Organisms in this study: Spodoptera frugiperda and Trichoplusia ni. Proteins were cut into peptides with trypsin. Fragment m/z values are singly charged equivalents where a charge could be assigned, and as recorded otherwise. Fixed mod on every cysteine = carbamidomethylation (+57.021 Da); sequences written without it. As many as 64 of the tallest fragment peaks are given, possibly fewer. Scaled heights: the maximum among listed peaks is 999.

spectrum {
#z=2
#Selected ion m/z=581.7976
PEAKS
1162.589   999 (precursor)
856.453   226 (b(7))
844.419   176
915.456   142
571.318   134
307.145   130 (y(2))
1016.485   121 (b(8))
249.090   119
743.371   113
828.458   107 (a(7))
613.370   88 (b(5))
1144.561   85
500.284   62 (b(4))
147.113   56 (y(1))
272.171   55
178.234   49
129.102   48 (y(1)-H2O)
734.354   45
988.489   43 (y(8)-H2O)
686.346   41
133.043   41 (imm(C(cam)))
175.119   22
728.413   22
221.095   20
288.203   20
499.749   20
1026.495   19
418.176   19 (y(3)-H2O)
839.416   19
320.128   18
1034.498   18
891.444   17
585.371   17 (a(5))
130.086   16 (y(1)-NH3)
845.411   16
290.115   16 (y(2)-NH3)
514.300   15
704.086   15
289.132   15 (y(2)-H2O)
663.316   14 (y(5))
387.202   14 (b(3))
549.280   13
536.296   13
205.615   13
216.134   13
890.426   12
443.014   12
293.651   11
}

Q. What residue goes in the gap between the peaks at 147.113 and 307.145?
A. gap=160.032; residue=cysteine (C) with carbamidomethylation; residue mass=160.031

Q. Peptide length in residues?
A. The peptide has 9 residues.

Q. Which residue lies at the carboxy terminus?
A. Lysine [K].

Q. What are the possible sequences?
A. RTELLNECK
Est. probability: 98%
Other possibilities: n/a

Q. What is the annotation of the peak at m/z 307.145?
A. m/z 307.145: y(2), the last 2 residues (CK), charge 1+.

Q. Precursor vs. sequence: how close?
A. Expected m/z 581.7979; deviation -0.5 ppm.

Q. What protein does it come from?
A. ATP-binding cassette sub-family F member 1 (LOC113492531, A0A7E5VC04, Trichoplusia ni), residues 450 to 458.

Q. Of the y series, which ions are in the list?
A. y1, y2 and y5.